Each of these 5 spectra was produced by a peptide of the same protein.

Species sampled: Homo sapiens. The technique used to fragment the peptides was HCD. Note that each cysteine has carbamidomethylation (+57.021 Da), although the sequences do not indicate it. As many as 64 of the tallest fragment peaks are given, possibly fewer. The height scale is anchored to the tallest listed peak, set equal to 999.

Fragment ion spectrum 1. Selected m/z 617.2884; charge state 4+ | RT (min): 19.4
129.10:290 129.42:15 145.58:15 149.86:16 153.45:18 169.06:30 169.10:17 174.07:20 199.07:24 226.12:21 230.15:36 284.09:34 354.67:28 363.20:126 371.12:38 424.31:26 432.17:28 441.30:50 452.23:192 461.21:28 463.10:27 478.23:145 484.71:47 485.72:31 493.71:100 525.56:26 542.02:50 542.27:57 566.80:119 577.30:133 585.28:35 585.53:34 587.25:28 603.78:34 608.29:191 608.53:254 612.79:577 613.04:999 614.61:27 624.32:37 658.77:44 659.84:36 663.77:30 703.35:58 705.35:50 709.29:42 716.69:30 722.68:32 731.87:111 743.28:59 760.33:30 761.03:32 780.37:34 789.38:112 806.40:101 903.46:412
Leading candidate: EGDSEKDKDGSADTKPTQVDTSR
Confidence: confident, 99%
Ion assignments:
129.10 290 unassigned
129.42 15 unassigned
145.58 15 unassigned
149.86 16 unassigned
153.45 18 unassigned
169.06 30 b2-H2O
169.10 17 unassigned
174.07 20 unassigned
199.07 24 unassigned
226.12 21 unassigned
230.15 36 int(TK)
284.09 34 b3-H2O
354.67 28 unassigned
363.20 126 y3
371.12 38 b4-H2O
424.31 26 unassigned
432.17 28 unassigned
441.30 50 unassigned
452.23 192 y8++
461.21 28 unassigned
463.10 27 unassigned
478.23 145 y4
484.71 47 unassigned
485.72 31 unassigned
493.71 100 b9-H2O++
525.56 26 unassigned
542.02 50 y20++++
542.27 57 y20++++ M+1
566.80 119 y10++
577.30 133 y5
585.28 35 unassigned
585.53 34 unassigned
587.25 28 unassigned
603.78 34 unassigned
608.29 191 unassigned
608.53 254 unassigned
612.79 577 p-H2O++++
613.04 999 p-NH3++++
614.61 27 unassigned
624.32 37 y11++
658.77 44 b13-H2O++
659.84 36 y12++
663.77 30 unassigned
703.35 58 y13++
705.35 50 y6
709.29 42 b14-H2O++
716.69 30 unassigned
722.68 32 unassigned
731.87 111 y14++
743.28 59 b7-H2O
760.33 30 unassigned
761.03 32 unassigned
780.37 34 y15-H2O++
789.38 112 y15++
806.40 101 y7
903.46 412 y8

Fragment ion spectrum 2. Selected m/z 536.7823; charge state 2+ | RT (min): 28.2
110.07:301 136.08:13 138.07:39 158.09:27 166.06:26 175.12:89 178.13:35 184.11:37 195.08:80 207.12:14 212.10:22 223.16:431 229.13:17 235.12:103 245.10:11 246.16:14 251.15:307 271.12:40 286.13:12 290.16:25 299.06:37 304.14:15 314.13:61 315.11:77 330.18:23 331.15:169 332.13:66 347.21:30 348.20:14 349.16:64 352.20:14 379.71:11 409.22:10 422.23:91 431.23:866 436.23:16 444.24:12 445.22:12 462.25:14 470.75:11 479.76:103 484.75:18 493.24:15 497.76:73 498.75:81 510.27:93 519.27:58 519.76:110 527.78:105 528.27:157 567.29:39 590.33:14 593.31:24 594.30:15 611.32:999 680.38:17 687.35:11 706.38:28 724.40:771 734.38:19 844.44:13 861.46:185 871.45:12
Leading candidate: NPHITYTAR
Confidence: confident, 99%
Ion assignments:
110.07 301 imm. H
136.08 13 imm. Y
138.07 39 unassigned
158.09 27 y1-NH3
166.06 26 unassigned
175.12 89 y1
178.13 35 unassigned
184.11 37 a2
195.08 80 b2-NH3
207.12 14 int(PH-CO)
212.10 22 b2
223.16 431 int(HI-CO)
229.13 17 y2-NH3
235.12 103 int(PH)
245.10 11 unassigned
246.16 14 y2
251.15 307 int(HI)
271.12 40 unassigned
286.13 12 unassigned
290.16 25 unassigned
299.06 37 unassigned
304.14 15 unassigned
314.13 61 unassigned
315.11 77 unassigned
330.18 23 y3-NH3
331.15 169 b3-H2O
332.13 66 b3-NH3
347.21 30 y3
348.20 14 int(PHI)
349.16 64 b3
352.20 14 int(HIT)
379.71 11 unassigned
409.22 10 unassigned
422.23 91 y7-H2O++
431.23 866 y7++
436.23 16 unassigned
444.24 12 b4-H2O
445.22 12 b4-NH3
462.25 14 b4
470.75 11 y8-H2O++
479.76 103 y8++
484.75 18 unassigned
493.24 15 y4-NH3
497.76 73 unassigned
498.75 81 unassigned
510.27 93 y4
519.27 58 unassigned
519.76 110 unassigned
527.78 105 p-H2O++
528.27 157 p-NH3++
567.29 39 unassigned
590.33 14 unassigned
593.31 24 y5-H2O
594.30 15 unassigned
611.32 999 y5
680.38 17 unassigned
687.35 11 unassigned
706.38 28 unassigned
724.40 771 y6
734.38 19 unassigned
844.44 13 y7-NH3
861.46 185 y7
871.45 12 unassigned

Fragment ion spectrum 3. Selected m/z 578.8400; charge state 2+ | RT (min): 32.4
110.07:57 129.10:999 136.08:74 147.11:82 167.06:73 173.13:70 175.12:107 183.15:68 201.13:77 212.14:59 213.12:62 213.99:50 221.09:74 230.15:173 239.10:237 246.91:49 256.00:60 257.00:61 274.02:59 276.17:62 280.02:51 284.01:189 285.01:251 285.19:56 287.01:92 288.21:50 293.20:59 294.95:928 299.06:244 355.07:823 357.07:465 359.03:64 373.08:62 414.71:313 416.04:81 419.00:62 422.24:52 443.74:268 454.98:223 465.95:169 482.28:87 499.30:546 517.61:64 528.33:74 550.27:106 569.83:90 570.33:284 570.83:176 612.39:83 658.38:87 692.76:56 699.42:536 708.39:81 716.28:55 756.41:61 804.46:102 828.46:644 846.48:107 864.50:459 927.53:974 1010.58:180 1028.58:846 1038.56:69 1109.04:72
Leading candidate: KTVESLPNLR
Confidence: confident, 99%
Ion assignments:
110.07 57 unassigned
129.10 999 unassigned
136.08 74 unassigned
147.11 82 unassigned
167.06 73 unassigned
173.13 70 unassigned
175.12 107 y1
183.15 68 unassigned
201.13 77 unassigned
212.14 59 b2-H2O
213.12 62 b2-NH3
213.99 50 unassigned
221.09 74 unassigned
230.15 173 b2
239.10 237 unassigned
246.91 49 unassigned
256.00 60 unassigned
257.00 61 unassigned
274.02 59 unassigned
276.17 62 unassigned
280.02 51 unassigned
284.01 189 unassigned
285.01 251 unassigned
285.19 56 unassigned
287.01 92 unassigned
288.21 50 y2
293.20 59 unassigned
294.95 928 unassigned
299.06 244 unassigned
355.07 823 unassigned
357.07 465 unassigned
359.03 64 unassigned
373.08 62 unassigned
414.71 313 unassigned
416.04 81 unassigned
419.00 62 unassigned
422.24 52 unassigned
443.74 268 unassigned
454.98 223 unassigned
465.95 169 unassigned
482.28 87 y4-NH3
499.30 546 y4
517.61 64 unassigned
528.33 74 unassigned
550.27 106 unassigned
569.83 90 p-H2O++
570.33 284 p-NH3++
570.83 176 unassigned
612.39 83 y5
658.38 87 b6
692.76 56 unassigned
699.42 536 y6
708.39 81 unassigned
716.28 55 unassigned
756.41 61 unassigned
804.46 102 unassigned
828.46 644 y7
846.48 107 unassigned
864.50 459 unassigned
927.53 974 y8
1010.58 180 y9-H2O
1028.58 846 y9
1038.56 69 unassigned
1109.04 72 unassigned

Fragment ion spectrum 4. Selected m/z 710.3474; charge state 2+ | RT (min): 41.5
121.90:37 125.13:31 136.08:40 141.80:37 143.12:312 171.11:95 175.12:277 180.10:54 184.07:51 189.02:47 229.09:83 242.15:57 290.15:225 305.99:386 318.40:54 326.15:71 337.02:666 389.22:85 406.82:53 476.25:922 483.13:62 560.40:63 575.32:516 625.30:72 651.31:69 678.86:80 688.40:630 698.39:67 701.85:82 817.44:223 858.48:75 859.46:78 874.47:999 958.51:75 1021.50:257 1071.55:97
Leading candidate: GINNM(ox)GELVSVDR
Confidence: fairly confident, 90%
Ion assignments:
121.90 37 unassigned
125.13 31 unassigned
136.08 40 unassigned
141.80 37 unassigned
143.12 312 a2
171.11 95 b2
175.12 277 y1
180.10 54 unassigned
184.07 51 unassigned
189.02 47 unassigned
229.09 83 int(NN)
242.15 57 unassigned
290.15 225 y2
305.99 386 unassigned
318.40 54 unassigned
326.15 71 unassigned
337.02 666 unassigned
389.22 85 y3
406.82 53 unassigned
476.25 922 y4
483.13 62 unassigned
560.40 63 unassigned
575.32 516 y5
625.30 72 y11++
651.31 69 unassigned
678.86 80 unassigned
688.40 630 y6
698.39 67 unassigned
701.85 82 unassigned
817.44 223 y7
858.48 75 unassigned
859.46 78 unassigned
874.47 999 y8
958.51 75 unassigned
1021.50 257 y9
1071.55 97 y10-CH4SO

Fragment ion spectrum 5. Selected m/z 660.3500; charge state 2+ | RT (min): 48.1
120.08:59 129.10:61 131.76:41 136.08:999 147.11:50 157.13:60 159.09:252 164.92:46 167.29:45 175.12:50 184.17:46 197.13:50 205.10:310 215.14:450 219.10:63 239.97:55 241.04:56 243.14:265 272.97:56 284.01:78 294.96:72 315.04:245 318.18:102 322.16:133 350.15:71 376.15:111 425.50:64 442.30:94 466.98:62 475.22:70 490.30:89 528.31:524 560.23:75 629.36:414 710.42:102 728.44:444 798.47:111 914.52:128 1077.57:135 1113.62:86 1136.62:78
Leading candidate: EIYWVTPIGNK
Confidence: fairly confident, 90%
Ion assignments:
120.08 59 unassigned
129.10 61 y1-H2O
131.76 41 unassigned
136.08 999 imm. Y
147.11 50 y1
157.13 60 unassigned
159.09 252 imm. W
164.92 46 unassigned
167.29 45 unassigned
175.12 50 unassigned
184.17 46 unassigned
197.13 50 unassigned
205.10 310 unassigned
215.14 450 a2
219.10 63 unassigned
239.97 55 unassigned
241.04 56 unassigned
243.14 265 b2
272.97 56 unassigned
284.01 78 unassigned
294.96 72 unassigned
315.04 245 unassigned
318.18 102 y3
322.16 133 int(YW-CO)
350.15 71 int(YW)
376.15 111 unassigned
425.50 64 unassigned
442.30 94 unassigned
466.98 62 unassigned
475.22 70 unassigned
490.30 89 unassigned
528.31 524 y5
560.23 75 unassigned
629.36 414 y6
710.42 102 y7-H2O
728.44 444 y7
798.47 111 unassigned
914.52 128 y8
1077.57 135 y9
1113.62 86 unassigned
1136.62 78 unassigned

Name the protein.
Leucine-rich repeat neuronal protein 1 (LRRN1, Q6UXK5).

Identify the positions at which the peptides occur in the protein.
GINNMGELVSVDR (293-305), KTVESLPNLR (355-364), EIYWVTPIGNK (456-466), NPHITYTAR (565-573), EGDSEKDKDGSADTKPTQVDTSR (689-711).

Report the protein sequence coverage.
The covered part amounts to 66 of 716 residues (9%).